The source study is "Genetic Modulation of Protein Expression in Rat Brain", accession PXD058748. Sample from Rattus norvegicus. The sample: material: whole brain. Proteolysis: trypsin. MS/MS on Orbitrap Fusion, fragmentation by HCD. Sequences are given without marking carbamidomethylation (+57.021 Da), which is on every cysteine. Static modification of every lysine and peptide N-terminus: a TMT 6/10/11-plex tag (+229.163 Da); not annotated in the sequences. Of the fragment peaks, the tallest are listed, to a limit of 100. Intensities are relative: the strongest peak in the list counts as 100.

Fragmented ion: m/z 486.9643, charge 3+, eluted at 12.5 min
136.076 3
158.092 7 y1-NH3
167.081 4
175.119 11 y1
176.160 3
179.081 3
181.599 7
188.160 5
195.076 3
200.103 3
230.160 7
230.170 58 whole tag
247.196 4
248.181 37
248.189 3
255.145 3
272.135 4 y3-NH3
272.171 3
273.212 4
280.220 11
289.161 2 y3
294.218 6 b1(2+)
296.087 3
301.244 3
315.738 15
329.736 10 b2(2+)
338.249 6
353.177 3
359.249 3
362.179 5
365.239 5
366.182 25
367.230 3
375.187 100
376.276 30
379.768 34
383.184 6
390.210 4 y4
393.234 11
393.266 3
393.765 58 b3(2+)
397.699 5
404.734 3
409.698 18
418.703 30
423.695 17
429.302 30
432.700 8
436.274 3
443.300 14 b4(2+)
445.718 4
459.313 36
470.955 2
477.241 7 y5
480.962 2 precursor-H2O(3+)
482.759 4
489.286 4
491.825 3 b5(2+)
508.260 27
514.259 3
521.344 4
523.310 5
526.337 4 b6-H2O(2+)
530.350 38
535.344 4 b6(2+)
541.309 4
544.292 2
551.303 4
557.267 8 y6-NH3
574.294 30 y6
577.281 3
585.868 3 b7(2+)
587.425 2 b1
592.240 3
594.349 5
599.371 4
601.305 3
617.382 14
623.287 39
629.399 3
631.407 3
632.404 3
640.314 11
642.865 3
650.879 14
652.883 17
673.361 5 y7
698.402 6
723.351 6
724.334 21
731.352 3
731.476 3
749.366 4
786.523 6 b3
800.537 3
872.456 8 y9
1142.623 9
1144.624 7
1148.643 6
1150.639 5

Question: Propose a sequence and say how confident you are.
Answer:
  KAQVPSTGGR - almost certain, 99%